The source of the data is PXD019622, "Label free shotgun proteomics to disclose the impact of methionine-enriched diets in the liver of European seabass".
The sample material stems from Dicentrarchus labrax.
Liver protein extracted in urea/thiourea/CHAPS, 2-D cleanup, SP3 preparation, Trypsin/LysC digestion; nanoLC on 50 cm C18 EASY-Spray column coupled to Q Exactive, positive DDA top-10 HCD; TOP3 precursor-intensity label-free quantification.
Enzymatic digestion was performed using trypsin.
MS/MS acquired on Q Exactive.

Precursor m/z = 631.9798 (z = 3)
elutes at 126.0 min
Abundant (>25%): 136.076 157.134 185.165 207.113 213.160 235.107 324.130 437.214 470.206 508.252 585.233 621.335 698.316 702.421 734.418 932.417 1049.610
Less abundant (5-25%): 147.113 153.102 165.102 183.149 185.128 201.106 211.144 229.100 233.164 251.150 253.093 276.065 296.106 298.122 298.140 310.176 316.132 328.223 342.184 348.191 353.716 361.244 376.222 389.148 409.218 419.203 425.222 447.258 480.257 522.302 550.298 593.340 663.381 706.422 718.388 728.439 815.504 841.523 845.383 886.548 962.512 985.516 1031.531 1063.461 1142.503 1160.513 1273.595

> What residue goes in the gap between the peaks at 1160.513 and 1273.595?
Here the gap is 113.082, a match for leucine or isoleucine (L/I) with its residue mass of 113.084.

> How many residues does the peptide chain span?
Its length is 16 residues.

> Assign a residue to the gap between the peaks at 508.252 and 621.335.
Between the peaks lies a gap of 113.083, matching leucine or isoleucine (L/I), for which the residue mass is 113.084.

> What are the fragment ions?
147.113 (y1+); 310.176 (y2+); 470.206 (y3+); 585.233 (y4+); 698.316 (y5+); 845.383 (y6+); 932.417 (y7+); 1063.461 (y8+); 1160.513 (y9+); 1273.595 (y10+); 185.128 (b2+); 508.252 (b5+); 621.335 (b6+); 734.418 (b7+); 962.512 (b9+); 1142.503 (y9-H2O+); 1031.531 (b10-H2O+); 157.134 (a2+); 480.257 (a5+); 593.340 (a6+); 706.422 (a7+); 183.149 (internal LP-CO); 201.106 (internal PM-CO); 207.113 (internal SF-CO); 211.144 (internal LP); 229.100 (internal PM); 235.107 (internal SF); 251.150 (internal HI); 253.093 (internal DH); 276.065 (internal DC(+57.02)); 298.122 (internal PMS-H2O); 316.132 (internal PMS); 324.130 (internal ADH); 342.184 (internal LPM); 348.191 (internal SFL); 389.148 (internal LDC(+57.02)); 437.214 (internal IADH); 136.076 (imm Y)

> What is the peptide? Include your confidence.
AIADHILPMSFLDC(+57.02)YK
Confidence: secure

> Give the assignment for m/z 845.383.
m/z 845.383, ion y6+, the last 6 residues (FLDCYK), charge 1+.